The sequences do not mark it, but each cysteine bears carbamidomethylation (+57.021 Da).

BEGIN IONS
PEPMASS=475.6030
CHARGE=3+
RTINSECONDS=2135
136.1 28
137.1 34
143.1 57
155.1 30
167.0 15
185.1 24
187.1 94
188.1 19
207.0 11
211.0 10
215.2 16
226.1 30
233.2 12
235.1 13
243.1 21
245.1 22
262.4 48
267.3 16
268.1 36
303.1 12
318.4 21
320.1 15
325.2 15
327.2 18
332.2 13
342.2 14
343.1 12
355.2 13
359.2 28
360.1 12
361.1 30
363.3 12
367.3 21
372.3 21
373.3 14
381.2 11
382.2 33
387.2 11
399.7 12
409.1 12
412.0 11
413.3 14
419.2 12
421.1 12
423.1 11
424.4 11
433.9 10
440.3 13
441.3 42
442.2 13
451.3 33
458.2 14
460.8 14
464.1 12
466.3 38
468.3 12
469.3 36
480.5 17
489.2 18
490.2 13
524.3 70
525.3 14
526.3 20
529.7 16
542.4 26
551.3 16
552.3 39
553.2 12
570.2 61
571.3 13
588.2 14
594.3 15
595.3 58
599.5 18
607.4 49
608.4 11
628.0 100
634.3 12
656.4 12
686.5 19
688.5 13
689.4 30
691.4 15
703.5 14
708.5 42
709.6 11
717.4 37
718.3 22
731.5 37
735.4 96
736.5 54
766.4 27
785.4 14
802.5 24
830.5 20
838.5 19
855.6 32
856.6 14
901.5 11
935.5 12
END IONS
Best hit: R[Label:13C(6)15N(4)]TNSTFNQVVLK[Label:13C(6)15N(2)] (very strong)
Modifications: a heavy SILAC label on R1 and a heavy SILAC label on K12 | Elemental formula: C49[13C]12H103N13[15N]6O19 | Monoisotopic mass: 1423.7902 Da | Error: -2.1 ppm | Matched intensity: 26% | Bonds covered: 8 of 11 | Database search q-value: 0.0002 | Observed mass: 1423.787 Da | Residues whose order the peaks leave open: R1-N3, V10-L11
What each peak is: 137.1: y1-H2O; 155.1: y1; 235.1: b4++; 268.1: b2 or y2; 359.2: b6++; 367.3: y3; 382.2: b3; 451.3: b4-H2O; 466.3: y4; 469.3: b4; 480.5: b8++; 529.7: b9++; 552.3: b5-H2O; 570.2: b5; 571.3: b5 13C; 594.3: y5; 708.5: y6; 709.6: y6 13C; 717.4: b6; 718.3: b6 13C; 855.6: y7; 856.6: y7 13C

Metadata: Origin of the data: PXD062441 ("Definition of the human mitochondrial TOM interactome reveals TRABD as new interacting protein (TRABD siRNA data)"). Sample origin: Homo sapiens. The sample: strain: HEK293 Flp-In T-REx; material: whole cell lysate; medium: SILAC DMEM high glucose with 10% dialyzed FBS; time: 72 h after siRNA transfection; silac mix: TRABD siRNA versus non-targeting siRNA. Cleavage enzyme: trypsin. Instrument used: Orbitrap Ascend. Fragmentation used: HCD. Fragments were measured at unit resolution, so match them within 0.5 m/z.